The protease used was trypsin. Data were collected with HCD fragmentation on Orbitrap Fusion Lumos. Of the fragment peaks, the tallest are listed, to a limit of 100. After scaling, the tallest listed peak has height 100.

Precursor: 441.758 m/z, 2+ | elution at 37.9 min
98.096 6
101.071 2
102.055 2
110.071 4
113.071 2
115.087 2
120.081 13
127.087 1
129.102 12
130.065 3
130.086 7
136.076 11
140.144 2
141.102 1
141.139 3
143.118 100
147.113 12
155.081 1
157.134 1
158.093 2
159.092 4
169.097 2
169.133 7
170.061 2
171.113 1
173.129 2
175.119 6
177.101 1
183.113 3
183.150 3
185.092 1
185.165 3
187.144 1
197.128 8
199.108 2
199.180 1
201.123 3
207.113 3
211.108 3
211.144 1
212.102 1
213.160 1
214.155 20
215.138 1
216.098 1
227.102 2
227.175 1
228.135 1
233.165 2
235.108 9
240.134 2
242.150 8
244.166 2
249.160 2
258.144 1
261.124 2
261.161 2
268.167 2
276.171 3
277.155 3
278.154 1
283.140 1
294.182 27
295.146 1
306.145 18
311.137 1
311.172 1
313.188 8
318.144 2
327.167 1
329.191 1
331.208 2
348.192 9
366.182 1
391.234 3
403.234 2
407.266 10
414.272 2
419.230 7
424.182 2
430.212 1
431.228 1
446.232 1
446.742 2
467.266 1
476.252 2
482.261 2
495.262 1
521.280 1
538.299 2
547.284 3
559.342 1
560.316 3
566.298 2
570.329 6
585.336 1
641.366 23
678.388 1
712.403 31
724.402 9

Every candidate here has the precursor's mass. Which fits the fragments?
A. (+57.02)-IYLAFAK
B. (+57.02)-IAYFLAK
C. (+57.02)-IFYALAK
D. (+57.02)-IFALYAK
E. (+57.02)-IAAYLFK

Answer: E ((+57.02)-IAAYLFK). A count of matched b and y ions gives 3 for A, 5 for B, 3 for C, 3 for D and 10 for E.

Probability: 90%
Peak assignments: 143.12 a1, 712.40 y6, 294.18 y2, 641.37 y5, 214.16 a2, 306.15 int(AAY), 120.08 imm. F, 129.10 y1-H2O, 147.11 y1, 136.08 imm. Y, 407.27 y3, 348.19 y6-NH3²⁺, 235.11 int(AY), 242.15 b2, 313.19 b3, 419.23 int(AAYL), 130.09 y1-NH3, 570.33 y4, 276.17 y2-H2O, 277.16 y2-NH3, 207.11 int(AY-CO), 476.25 b4, 233.17 int(LF-CO), 261.16 int(LF), 495.26 int(AYLF), 171.11 b1